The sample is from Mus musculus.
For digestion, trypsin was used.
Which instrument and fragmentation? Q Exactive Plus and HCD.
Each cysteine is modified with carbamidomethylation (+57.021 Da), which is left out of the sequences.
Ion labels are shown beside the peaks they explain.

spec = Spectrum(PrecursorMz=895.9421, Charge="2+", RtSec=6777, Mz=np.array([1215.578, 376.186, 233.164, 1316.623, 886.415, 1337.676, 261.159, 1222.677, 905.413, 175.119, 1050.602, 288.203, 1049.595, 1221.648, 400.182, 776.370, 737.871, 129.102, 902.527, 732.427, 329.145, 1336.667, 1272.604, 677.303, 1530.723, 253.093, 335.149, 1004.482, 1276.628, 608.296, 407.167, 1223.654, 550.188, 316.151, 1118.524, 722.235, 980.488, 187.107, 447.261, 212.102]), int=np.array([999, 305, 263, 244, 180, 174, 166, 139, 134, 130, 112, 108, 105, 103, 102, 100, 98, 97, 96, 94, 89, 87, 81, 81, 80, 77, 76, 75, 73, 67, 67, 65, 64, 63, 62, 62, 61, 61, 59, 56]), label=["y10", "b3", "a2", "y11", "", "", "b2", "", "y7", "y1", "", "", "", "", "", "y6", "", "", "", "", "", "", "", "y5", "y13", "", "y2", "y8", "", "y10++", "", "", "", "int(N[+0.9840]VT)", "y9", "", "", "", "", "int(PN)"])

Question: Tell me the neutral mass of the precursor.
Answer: 1789.870 Da, where the mass equals 2 times (m/z − 1.00728).

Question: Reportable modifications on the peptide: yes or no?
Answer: Yes. To be listed: deamidation on N3.

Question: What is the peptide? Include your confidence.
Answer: FLN[+0.9840]VTPNVEVNVECR
Posterior probability: 99%
Alternative assignments: nothing close

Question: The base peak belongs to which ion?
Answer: For m/z 1215.578, the assignment is y10: the last 10 residues (PNVEVNVECR), charge 1+.

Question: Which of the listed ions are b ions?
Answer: b2 and b3.